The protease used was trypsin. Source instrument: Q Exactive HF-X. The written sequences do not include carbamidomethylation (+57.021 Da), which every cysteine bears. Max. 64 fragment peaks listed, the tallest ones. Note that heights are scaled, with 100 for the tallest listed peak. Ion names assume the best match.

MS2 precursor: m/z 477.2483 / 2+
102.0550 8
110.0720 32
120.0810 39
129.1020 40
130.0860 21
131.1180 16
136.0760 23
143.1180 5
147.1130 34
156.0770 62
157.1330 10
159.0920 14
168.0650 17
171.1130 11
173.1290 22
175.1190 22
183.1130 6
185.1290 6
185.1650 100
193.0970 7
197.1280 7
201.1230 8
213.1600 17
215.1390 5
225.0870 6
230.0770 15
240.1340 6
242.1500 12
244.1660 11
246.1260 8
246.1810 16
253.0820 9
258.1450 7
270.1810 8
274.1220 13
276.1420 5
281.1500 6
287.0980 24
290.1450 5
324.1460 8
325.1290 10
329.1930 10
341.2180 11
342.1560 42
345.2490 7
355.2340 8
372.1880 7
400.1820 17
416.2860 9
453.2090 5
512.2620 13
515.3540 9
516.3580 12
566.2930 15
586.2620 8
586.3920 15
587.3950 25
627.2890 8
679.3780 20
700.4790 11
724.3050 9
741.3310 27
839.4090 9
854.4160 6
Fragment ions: H immonium at 110.0720 | y(1) at 156.0770 | W immonium at 159.0920 | a(2) at 185.1650 | b(2) at 213.1600 | internal NDG at 287.0980 | y(2)-18 at 324.1460 | y(2) at 342.1560 | internal INDG at 400.1820 | y(4) at 512.2620 | y(5) at 627.2890 | y(6)-17 at 724.3050 | y(6) at 741.3310 | y(7) at 854.4160
Leading candidate: VINDGLWH - almost certain, 99%
Modifications: none
Precursor mass error: +5.6 ppm
Matched intensity: 38%
Cleavages seen: 6 of 7
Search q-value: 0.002
Observed mass: 952.482 Da
Cleavage: one end was not made by the enzyme
Order not shown by the fragments: G5-L6